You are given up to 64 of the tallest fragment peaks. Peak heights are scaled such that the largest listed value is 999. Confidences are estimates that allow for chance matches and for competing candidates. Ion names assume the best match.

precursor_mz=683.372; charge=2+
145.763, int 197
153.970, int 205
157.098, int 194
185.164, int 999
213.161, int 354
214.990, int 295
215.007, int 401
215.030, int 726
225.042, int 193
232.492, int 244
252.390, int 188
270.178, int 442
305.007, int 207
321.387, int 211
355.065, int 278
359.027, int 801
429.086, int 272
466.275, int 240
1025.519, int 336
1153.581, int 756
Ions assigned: 466.275 [y3]; 1025.519 [y8]; 1153.581 [y10]; 213.161 [b2]; 270.178 [b3]; 185.164 [a2]; 157.098 [internal-VG]
Proposed peptide: LVGATTLDEYRK
Assignment confidence: fairly high
Formula: C60H100N16O20 | Calculated mass: 1364.7300 Da | Intensity explained: 44% | Protein match: Chaperone protein ClpB (clpB, P9WPD1) | Protein positions: 311-322 | Organism: Mycobacterium tuberculosis | Neutral mass: 1364.729 Da | Residues whose order the peaks leave open: L1-V2, T5-E9, Y10-K12

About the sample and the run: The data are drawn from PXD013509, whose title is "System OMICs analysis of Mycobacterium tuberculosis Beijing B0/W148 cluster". The sample was prepared from Mycobacterium tuberculosis. Protein digestion was performed with trypsin. The instrument in this experiment was Q Exactive.